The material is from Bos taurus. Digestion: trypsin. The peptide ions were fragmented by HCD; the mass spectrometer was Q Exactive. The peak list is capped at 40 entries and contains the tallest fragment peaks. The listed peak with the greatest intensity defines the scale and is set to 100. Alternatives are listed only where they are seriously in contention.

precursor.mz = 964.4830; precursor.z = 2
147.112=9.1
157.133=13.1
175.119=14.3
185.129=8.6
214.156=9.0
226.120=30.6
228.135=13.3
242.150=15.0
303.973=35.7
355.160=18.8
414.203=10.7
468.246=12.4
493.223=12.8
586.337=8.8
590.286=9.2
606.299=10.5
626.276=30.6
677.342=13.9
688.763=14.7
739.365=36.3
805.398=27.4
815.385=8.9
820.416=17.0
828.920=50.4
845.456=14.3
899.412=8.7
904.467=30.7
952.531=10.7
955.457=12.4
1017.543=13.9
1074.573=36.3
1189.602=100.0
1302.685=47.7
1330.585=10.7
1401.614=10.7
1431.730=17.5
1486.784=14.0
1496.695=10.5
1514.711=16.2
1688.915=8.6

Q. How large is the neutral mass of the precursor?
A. The calculation (m/z − 1.00728) × 2 returns 1926.951 Da.

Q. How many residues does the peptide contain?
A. Residue count: 18.

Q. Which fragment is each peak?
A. y11 = 1189.602 | y15(2+) = 828.920 | y12 = 1302.685 | b7 = 739.365 | y10 = 1074.573 | y8 = 904.467 | internal PQ = 226.120 | b6 = 626.276 | y7 = 805.398 | internal PQE = 355.160 | y13 = 1431.730 | y15-17(2+) = 820.416 | y1 = 175.119 | y9 = 1017.543 | y6 = 677.342 | internal VQ = 228.135 | internal AL-28 = 157.133 | y4 = 493.223 | internal PQEL = 468.246 | y5 = 606.299 | internal AL = 185.129

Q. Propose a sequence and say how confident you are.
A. VGDPQELN(deam)GIVQALC(cam)GTR, very high

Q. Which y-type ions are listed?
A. y1, y4, y5, y6, y7, y8, y9, y10, y11, y12, y13 and y15.

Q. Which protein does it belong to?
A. Fatty acid synthase (FASN, Q71SP7), residues 299 to 316.

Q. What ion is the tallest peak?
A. The ion y11 gives the peak at m/z 1189.602; it corresponds to the last 11 residues (NGIVQALCGTR), charge 1+.